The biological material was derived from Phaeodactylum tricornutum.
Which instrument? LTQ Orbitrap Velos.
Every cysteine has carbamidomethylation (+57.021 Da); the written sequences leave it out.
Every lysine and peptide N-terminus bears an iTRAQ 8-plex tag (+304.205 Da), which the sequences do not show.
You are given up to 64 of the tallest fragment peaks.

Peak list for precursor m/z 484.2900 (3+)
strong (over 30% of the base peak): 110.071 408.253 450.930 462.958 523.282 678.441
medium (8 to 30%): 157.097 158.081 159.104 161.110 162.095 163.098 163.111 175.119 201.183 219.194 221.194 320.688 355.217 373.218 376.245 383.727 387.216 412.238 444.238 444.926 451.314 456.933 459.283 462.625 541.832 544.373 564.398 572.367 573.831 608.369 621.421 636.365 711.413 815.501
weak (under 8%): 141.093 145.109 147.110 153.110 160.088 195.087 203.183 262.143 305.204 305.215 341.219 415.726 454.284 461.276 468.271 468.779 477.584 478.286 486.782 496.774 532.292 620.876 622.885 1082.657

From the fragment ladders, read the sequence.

The precursor at m/z 484.2900 with charge 3+ has a neutral mass of 1449.848 Da.

y series, read from the C-terminus, starting from water plus a proton (19.018):
y1 451.314: +432.296 = K(+304.21)
y2 564.398: +113.084 = L/I
y3 621.421: +57.023 = G
y4 678.441: +57.020 = G
y5 815.501: +137.060 = H
Step from the final y ion to the whole peptide (MH+): 635.35 = a stretch of undetermined residues

b series read N-terminus first; origin at a proton (1.007):
b1 376.245: +375.238 = A with the terminal +304.21
b2 523.282: +147.037 = M(+15.99)
b3 636.365: +113.083 = L/I

The assignment is AM[Oxidation]IHGGLK, and calculation gives its mass as 1449.859 Da. Telling L from I takes more than these masses.

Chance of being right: 99%
Matched peaks: Imm-H = 110.071; cleaved tag = 305.215; b1 = 376.245; b4++ = 387.216; y5++ = 408.253; b5++ = 415.726; b6++ = 444.238; y1 = 451.314; b2-CH4SO = 459.283; p-CH4SO+++ = 462.958; p-H2O+++ = 478.286; b2 = 523.282; y2 = 564.398; b3-CH4SO = 572.367; a3 = 608.369; y3 = 621.421; b3 = 636.365; y4 = 678.441; y5 = 815.501